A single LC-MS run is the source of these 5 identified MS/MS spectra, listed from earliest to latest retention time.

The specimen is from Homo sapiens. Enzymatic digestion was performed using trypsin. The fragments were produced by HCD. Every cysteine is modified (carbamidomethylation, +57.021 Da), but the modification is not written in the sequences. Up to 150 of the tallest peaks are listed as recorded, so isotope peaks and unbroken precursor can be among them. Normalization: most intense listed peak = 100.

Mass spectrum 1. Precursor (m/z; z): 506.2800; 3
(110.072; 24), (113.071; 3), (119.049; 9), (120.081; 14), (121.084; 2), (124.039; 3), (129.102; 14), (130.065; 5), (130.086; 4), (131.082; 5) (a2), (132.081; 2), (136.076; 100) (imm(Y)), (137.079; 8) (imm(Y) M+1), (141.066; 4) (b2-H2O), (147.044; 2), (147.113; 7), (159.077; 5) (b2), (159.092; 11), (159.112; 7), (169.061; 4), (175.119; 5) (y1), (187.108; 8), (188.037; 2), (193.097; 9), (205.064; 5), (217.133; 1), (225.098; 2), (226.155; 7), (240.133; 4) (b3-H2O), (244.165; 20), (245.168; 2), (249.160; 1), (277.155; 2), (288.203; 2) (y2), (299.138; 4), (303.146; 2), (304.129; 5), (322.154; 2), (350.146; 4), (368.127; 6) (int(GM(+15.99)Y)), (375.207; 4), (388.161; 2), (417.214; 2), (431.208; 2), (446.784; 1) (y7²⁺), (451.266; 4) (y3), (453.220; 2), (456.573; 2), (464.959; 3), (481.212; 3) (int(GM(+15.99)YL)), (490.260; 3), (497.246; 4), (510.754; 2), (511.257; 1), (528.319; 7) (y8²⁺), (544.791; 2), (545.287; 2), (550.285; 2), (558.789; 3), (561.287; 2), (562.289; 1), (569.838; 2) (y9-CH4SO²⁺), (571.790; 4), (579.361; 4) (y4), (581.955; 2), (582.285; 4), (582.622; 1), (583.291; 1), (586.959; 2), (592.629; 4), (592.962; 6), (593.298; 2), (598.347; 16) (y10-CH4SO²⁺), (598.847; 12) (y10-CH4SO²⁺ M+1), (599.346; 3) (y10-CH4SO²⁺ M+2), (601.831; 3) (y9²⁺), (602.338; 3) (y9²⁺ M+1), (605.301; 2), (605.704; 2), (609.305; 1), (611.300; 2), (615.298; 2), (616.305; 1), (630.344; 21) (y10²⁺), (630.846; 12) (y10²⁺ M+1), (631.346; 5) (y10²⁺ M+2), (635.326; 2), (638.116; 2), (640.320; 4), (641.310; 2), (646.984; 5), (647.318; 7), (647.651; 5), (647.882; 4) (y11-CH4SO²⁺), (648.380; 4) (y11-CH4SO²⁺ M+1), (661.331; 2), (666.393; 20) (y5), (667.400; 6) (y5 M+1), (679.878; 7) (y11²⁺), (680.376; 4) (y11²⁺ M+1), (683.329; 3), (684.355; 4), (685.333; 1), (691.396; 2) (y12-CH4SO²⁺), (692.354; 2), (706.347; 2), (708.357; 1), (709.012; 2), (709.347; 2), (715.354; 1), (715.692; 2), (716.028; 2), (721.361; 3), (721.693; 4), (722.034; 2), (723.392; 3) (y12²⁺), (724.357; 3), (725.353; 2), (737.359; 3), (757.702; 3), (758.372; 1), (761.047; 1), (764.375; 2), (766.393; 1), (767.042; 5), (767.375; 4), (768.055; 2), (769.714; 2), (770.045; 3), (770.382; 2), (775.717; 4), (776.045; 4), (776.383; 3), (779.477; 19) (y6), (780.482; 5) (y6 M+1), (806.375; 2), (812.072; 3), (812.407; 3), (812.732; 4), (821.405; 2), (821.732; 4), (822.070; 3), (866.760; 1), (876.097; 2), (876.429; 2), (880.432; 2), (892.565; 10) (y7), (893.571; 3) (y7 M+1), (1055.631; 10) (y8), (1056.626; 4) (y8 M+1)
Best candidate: ASVGM(+15.99)YLISKYIR
Probability correct: 0.99
Intensity explained: 46%
Protein match: Asparagine synthetase [glutamine-hydrolyzing] (ASNS, P08243)
Species: Homo sapiens

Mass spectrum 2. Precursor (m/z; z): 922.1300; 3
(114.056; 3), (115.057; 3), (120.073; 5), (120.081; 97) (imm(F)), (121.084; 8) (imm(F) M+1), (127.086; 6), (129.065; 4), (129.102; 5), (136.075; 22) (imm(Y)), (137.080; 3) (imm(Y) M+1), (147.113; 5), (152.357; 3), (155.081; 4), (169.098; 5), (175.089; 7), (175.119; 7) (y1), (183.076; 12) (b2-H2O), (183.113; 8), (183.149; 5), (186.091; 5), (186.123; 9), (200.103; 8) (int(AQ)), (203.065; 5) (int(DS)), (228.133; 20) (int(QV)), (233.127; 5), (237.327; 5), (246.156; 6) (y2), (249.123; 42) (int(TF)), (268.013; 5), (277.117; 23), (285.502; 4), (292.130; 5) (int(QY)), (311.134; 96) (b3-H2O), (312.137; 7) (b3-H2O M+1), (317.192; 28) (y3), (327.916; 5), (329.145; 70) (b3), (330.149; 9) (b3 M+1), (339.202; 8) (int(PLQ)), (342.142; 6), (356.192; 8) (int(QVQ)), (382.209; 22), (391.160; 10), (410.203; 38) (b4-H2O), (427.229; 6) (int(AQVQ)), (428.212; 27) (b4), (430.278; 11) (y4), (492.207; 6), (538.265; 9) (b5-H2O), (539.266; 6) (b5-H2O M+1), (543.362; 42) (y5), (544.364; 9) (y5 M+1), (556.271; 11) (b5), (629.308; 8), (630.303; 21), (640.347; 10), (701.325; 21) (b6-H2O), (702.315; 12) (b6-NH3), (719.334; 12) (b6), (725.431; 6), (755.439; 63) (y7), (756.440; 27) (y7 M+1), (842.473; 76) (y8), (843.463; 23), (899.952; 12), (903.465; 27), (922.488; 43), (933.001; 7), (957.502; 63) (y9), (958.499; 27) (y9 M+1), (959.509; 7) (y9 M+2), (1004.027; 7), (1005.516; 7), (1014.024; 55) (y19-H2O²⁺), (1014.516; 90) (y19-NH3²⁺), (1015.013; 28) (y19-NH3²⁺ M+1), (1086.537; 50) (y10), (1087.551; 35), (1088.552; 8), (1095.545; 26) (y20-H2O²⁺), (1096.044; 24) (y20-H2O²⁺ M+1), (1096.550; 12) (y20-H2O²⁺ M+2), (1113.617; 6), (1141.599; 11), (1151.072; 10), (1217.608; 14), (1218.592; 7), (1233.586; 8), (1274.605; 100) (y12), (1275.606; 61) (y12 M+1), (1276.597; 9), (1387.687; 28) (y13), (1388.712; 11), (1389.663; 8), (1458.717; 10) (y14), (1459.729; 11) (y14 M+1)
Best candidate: EAQVQYPLQTFAIGMEDSPDLLAAR selected as M+1
Probability correct: 0.90
Intensity explained: 75%
Protein match: Asparagine synthetase [glutamine-hydrolyzing] (ASNS, P08243)
Species: Homo sapiens

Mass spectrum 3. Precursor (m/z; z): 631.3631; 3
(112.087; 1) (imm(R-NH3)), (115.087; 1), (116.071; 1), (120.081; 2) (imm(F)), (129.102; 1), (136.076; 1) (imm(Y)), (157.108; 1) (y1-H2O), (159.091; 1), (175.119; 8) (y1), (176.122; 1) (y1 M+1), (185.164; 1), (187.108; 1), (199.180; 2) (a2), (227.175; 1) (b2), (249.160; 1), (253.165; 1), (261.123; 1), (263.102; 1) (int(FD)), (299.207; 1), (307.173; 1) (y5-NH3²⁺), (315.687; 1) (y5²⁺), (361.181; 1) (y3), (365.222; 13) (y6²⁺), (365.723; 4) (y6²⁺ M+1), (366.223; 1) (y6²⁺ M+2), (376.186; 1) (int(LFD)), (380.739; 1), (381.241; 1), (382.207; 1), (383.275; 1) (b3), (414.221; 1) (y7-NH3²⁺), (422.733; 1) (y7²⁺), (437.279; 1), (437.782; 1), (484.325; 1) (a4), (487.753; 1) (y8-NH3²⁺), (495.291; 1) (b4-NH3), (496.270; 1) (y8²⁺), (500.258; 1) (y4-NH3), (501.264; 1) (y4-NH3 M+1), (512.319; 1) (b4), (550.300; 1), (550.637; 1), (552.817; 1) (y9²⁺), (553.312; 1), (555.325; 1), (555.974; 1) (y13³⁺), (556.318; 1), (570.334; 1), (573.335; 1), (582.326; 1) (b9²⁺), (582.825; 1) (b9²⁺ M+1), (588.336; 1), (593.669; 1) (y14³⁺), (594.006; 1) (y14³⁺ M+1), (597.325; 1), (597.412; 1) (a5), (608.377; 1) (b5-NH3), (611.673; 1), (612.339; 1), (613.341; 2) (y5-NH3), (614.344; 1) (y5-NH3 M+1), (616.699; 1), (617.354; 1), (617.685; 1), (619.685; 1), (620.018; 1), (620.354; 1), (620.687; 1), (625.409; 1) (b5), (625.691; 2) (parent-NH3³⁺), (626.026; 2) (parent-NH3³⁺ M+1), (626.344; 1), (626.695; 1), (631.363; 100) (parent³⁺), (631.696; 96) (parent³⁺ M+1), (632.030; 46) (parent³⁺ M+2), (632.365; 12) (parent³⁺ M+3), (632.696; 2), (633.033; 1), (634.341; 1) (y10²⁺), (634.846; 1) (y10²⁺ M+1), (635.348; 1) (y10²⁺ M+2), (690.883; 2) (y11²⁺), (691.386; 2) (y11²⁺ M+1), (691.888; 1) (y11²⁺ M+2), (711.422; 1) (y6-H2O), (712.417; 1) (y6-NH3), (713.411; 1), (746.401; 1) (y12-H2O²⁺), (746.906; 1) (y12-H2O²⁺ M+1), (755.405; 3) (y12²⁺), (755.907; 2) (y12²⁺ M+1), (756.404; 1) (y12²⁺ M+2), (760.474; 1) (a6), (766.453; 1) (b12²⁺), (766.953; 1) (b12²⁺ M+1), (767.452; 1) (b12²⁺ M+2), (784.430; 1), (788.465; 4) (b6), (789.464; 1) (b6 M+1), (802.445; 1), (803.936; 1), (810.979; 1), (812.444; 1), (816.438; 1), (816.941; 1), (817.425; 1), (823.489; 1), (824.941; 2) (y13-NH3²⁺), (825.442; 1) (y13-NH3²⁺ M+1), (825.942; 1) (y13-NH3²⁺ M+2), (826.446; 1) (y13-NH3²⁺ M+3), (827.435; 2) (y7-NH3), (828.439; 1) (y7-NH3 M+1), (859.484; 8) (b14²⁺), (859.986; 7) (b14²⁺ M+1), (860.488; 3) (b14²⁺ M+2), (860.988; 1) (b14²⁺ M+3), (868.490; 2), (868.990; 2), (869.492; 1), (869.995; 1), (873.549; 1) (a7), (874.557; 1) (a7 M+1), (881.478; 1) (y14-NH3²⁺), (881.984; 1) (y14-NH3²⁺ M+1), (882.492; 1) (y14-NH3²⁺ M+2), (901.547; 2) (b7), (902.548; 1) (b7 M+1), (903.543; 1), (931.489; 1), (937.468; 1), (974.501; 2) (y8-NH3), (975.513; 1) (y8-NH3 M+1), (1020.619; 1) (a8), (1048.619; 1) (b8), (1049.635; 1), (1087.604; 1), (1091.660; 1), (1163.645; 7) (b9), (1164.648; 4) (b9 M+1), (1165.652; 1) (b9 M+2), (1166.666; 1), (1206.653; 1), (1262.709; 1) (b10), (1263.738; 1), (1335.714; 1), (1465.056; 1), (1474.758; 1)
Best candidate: LLRELYLFDVLRADR
Probability correct: 0.99
Intensity explained: 93%
Protein match: Asparagine synthetase [glutamine-hydrolyzing] (ASNS, P08243)
Species: Homo sapiens

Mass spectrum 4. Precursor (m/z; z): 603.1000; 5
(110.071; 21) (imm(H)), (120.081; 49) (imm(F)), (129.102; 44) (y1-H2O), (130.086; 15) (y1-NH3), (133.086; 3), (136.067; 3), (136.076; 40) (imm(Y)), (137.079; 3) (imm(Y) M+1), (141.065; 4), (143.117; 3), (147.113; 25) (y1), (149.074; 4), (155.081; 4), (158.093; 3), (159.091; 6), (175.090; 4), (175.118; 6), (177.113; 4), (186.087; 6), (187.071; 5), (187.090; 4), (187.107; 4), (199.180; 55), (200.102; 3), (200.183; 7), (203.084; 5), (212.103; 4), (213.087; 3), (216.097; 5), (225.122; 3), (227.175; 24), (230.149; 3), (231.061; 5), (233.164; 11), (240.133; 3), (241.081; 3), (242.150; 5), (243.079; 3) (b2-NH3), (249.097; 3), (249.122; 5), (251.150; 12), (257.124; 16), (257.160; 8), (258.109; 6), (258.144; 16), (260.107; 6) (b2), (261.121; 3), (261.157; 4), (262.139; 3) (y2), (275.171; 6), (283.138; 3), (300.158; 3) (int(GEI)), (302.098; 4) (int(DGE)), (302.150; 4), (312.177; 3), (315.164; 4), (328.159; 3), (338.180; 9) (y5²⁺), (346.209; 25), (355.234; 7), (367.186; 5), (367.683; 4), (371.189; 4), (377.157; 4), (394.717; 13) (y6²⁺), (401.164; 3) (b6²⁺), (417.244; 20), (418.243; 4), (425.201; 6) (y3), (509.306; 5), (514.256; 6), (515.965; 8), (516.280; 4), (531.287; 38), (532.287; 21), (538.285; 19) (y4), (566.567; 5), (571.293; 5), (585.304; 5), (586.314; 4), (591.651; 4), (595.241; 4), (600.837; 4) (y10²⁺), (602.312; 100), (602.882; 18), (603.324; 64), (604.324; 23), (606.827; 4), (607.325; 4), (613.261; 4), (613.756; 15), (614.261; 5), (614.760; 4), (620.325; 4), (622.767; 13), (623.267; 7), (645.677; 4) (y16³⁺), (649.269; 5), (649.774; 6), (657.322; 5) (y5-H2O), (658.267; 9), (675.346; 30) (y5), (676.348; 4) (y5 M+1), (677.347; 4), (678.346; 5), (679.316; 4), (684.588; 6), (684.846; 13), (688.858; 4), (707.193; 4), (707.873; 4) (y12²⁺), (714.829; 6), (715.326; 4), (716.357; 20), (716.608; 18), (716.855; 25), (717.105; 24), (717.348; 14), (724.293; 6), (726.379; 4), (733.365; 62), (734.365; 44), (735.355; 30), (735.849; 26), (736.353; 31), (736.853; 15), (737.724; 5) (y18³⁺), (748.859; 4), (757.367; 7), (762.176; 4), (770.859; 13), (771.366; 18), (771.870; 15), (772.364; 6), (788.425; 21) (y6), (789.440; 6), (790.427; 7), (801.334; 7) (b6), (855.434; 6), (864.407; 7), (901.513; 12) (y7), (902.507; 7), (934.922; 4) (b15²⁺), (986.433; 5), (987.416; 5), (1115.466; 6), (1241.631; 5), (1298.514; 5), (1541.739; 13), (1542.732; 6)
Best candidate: MQQHFEFEYQTKVDGEIILHLYDK
Probability correct: 0.99
Intensity explained: 22%
Protein match: Asparagine synthetase [glutamine-hydrolyzing] (ASNS, P08243)
Species: Homo sapiens

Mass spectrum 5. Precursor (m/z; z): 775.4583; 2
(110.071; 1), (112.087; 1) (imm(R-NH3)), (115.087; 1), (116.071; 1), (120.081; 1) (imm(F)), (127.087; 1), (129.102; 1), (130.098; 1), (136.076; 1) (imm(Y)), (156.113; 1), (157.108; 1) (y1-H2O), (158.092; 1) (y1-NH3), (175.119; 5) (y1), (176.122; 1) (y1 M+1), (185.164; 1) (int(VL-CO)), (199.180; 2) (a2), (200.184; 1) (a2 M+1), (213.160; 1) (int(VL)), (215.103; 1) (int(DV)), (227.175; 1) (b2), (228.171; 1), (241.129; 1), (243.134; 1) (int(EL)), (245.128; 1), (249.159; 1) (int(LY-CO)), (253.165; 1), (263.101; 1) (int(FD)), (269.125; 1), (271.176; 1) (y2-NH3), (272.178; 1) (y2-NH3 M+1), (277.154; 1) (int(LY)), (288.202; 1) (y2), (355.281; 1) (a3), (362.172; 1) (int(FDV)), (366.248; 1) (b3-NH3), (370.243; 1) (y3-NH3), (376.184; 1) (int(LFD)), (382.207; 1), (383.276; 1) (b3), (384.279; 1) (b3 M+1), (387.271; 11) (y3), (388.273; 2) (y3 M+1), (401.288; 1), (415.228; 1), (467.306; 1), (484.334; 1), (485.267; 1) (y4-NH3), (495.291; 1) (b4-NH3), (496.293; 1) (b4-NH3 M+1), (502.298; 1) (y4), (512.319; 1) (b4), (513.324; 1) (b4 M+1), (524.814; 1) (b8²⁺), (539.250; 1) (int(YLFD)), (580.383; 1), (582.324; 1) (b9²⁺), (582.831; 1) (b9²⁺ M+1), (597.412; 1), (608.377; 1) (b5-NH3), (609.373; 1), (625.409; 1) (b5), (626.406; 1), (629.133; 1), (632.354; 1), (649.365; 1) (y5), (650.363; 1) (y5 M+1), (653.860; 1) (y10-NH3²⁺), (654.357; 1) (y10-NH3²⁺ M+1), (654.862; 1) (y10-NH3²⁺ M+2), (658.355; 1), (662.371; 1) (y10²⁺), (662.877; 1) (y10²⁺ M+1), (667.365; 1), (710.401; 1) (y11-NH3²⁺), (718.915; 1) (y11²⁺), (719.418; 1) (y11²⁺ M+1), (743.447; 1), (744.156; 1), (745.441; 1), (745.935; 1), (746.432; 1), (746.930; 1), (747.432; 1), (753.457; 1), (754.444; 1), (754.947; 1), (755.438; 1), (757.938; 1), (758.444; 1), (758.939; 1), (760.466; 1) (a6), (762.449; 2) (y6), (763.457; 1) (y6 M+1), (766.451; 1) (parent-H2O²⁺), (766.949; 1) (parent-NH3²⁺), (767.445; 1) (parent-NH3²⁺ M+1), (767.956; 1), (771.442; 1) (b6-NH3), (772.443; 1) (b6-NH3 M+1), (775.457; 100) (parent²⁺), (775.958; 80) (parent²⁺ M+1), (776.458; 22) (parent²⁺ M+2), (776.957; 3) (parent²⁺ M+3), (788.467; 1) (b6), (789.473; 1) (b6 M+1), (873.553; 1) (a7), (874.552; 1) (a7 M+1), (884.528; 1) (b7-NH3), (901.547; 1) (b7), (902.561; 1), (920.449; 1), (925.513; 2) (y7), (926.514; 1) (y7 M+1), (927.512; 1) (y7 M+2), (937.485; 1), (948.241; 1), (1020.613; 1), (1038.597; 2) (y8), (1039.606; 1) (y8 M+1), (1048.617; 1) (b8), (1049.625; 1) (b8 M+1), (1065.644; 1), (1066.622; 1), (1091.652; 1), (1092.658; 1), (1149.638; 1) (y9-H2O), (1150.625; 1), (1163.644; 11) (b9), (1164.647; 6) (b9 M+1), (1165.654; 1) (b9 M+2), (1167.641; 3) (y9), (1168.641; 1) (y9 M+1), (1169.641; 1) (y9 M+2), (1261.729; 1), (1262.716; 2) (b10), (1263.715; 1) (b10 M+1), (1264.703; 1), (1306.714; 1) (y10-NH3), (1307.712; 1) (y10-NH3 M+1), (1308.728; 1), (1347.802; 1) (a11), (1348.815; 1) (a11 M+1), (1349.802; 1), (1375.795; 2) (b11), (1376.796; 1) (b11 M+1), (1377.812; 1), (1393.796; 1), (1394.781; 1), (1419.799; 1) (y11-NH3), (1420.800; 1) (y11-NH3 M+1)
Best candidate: LLRELYLFDVLR
Probability correct: 0.99
Intensity explained: 95%
Protein match: Asparagine synthetase [glutamine-hydrolyzing] (ASNS, P08243)
Species: Homo sapiens